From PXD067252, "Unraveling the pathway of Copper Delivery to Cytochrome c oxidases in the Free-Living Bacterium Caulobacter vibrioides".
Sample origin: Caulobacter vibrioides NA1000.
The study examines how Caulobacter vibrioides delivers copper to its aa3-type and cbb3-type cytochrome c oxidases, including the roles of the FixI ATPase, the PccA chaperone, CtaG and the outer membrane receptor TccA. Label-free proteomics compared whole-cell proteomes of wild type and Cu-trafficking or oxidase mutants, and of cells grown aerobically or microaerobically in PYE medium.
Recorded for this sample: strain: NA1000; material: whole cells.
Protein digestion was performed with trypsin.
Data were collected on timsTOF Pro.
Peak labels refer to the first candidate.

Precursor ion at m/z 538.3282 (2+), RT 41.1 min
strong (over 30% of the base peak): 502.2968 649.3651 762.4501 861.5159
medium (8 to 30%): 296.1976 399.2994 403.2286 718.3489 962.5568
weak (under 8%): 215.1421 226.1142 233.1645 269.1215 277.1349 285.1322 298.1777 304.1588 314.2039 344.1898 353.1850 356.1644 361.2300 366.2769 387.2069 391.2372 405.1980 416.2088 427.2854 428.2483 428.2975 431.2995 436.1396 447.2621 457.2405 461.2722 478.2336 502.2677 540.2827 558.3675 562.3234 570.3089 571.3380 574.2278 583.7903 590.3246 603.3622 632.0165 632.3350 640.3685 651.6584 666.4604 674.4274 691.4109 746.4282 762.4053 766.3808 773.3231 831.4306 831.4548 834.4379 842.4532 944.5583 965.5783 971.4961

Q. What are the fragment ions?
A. [(304.1588, "y(2) +ER"), (403.2286, "y(3) +V"), (502.2968, "y(4) +V"), (649.3651, "y(5) +F"), (762.4501, "y(6) +L"), (861.5159, "y(7) +V"), (962.5568, "y(8) +T"), (215.1421, "b(2) +IT"), (314.2039, "b(3) +V"), (427.2854, "b(4) +L"), (632.3350, "y(5)-NH3"), (944.5583, "y(8)-H2O"), (296.1976, "b(3)-H2O"), (461.2722, "internal-TVLF")]

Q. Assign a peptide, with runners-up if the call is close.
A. ITVLFVVER, very high

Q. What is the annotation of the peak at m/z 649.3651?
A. The ion y(5) gives the peak at m/z 649.3651; it corresponds to the last 5 residues (FVVER), charge 1+.

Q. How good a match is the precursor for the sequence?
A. The deviation from the calculated m/z of 538.3291 is -1.7 ppm.

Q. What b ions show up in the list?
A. b2, b3 and b4.